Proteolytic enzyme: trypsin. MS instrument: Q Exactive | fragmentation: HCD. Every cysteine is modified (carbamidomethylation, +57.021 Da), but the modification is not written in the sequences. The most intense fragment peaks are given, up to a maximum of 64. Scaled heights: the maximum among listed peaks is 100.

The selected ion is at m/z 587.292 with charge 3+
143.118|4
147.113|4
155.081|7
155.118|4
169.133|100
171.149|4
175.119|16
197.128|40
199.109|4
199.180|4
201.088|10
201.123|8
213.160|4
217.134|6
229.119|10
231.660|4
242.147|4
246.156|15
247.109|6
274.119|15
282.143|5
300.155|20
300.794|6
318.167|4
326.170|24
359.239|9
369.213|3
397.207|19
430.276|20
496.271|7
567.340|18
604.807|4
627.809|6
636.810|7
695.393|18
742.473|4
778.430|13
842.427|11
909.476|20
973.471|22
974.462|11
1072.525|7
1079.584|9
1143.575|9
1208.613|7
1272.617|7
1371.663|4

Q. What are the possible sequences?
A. GSFPVEAVMM(ox)QHAIAR [fairly high, 95%]

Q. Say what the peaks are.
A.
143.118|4 [?]
147.113|4 [?]
155.081|7 [?]
155.118|4 [?]
169.133|100 [?]
171.149|4 [?]
175.119|16 [y1+]
197.128|40 [?]
199.109|4 [?]
199.180|4 [?]
201.088|10 [?]
201.123|8 [?]
213.160|4 [?]
217.134|6 [?]
229.119|10 [?]
231.660|4 [?]
242.147|4 [?]
246.156|15 [y2+]
247.109|6 [?]
274.119|15 [b3-H2O+]
282.143|5 [internal VEA-H2O]
300.155|20 [internal VEA]
300.794|6 [?]
318.167|4 [?]
326.170|24 [internal PVE]
359.239|9 [y3+]
369.213|3 [?]
397.207|19 [internal PVEA]
430.276|20 [y4+]
496.271|7 [?]
567.340|18 [y5+]
604.807|4 [?]
627.809|6 [y11-H2O++]
636.810|7 [y11++]
695.393|18 [y6+]
742.473|4 [?]
778.430|13 [y7-CH4SO+]
842.427|11 [y7+]
909.476|20 [y8-CH4SO+]
973.471|22 [y8+]
974.462|11 [?]
1072.525|7 [y9+]
1079.584|9 [?]
1143.575|9 [y10+]
1208.613|7 [y11-CH4SO+]
1272.617|7 [y11+]
1371.663|4 [?]

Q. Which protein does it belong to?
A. Pyruvate kinase PKLR (Pklr, P12928), residues 411 to 426.

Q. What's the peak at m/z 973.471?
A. The peak at m/z 973.471 is the ion y8+, which here means the last 8 residues (MMQHAIAR), charge 1+.

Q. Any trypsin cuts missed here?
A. No site was missed.